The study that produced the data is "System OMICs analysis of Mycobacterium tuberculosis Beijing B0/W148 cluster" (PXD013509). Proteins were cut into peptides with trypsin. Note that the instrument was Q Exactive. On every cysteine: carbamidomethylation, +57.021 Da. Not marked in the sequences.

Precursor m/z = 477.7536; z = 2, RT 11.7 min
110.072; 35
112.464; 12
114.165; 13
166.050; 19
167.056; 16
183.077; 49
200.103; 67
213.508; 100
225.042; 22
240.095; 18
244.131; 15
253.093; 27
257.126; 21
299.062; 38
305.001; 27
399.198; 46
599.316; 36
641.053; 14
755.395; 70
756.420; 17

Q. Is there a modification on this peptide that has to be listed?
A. No modification to report.

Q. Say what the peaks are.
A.
mz,ion
399.20,y3 +HDK
599.32,y5 +SI
755.40,y7 +GV
200.10,b2 +AQ
257.13,b3 +G
244.13,y2-H2O
183.08,b2-NH3
240.10,b3-NH3
253.09,int(HD)
110.07,H immonium

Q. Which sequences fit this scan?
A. AQGVSIHDK (prob. 99%)

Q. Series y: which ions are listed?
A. y3, y5 and y7.